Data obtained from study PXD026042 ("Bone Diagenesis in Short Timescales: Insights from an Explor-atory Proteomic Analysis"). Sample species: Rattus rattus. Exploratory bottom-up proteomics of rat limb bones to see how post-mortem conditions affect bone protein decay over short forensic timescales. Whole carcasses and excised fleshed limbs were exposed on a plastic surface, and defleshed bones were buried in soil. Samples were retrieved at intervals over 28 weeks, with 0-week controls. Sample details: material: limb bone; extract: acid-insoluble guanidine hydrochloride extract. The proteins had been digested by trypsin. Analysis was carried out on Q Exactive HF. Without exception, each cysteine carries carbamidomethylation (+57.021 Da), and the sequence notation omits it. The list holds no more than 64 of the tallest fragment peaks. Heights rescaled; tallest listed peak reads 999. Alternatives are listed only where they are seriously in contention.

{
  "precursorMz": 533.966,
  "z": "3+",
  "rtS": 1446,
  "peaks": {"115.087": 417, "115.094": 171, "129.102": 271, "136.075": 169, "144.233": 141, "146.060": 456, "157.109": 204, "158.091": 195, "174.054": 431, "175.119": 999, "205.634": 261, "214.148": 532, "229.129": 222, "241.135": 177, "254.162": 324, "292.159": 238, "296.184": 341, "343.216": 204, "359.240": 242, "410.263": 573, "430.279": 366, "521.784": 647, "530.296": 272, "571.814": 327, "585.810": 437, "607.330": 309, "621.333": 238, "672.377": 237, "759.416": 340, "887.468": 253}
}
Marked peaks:
175.119 → y1+
359.240 → y3+
430.279 → y4+
672.377 → y6+
759.416 → y7+
887.468 → y9+
157.109 → b2++
410.263 → b3+
205.634 → b3++
521.784 → b9++
585.810 → b10++
621.333 → b11++
158.091 → y1-NH3+
229.129 → y2-NH3+
296.184 → b2-NH3+
292.159 → b4-NH3++
254.162 → int RP
Best hit: RRPW(kyn)LGASNQALAR (prob. 85%)
Modified residues: oxidation to kynurenine on W4
Chemical formula: C68H114N26O19
Share of listed intensity explained: 61%
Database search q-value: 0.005
Measured neutral mass: 1598.876 Da